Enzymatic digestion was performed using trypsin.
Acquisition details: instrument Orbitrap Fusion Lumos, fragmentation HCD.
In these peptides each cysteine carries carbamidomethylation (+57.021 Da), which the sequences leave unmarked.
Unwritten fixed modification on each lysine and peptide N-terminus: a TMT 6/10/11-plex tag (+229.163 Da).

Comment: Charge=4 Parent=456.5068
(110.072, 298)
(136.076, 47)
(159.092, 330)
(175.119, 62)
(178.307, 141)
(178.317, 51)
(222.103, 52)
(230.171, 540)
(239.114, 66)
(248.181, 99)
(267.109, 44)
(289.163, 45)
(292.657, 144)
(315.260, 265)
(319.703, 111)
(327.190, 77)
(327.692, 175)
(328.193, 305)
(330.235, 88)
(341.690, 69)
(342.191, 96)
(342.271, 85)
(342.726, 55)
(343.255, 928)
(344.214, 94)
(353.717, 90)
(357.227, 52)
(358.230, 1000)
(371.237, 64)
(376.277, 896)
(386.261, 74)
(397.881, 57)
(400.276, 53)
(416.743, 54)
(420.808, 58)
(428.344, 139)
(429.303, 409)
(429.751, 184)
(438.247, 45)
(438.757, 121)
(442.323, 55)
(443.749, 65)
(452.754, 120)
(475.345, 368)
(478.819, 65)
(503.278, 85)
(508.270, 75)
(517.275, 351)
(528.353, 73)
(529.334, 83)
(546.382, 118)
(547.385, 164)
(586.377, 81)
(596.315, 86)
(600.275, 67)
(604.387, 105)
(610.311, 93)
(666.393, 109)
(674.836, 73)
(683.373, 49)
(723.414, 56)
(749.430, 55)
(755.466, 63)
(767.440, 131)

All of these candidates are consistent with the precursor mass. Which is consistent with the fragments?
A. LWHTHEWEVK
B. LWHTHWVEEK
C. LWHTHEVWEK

Answer: A
Count of matched b and y ions: 11 for A, 6 for B and 7 for C.

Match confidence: almost certain
Peak annotations:
* 343.255 = b1
* 376.277 = y1
* 230.171 = tag ion
* 475.345 = y2
* 517.275 = b6 2+
* 159.092 = immonium W
* 110.072 = immonium H
* 315.260 = a1
* 767.440 = b4
* 452.754 = b5 2+
* 666.393 = b3
* 604.387 = y3
* 610.311 = b7 2+
* 529.334 = b2
* 586.377 = y3-H2O
* 508.270 = b6-H2O 2+
* 674.836 = b8 2+
* 239.114 = internal HT
* 443.749 = b5-H2O 2+
* 749.430 = b4-H2O
* 267.109 = internal HE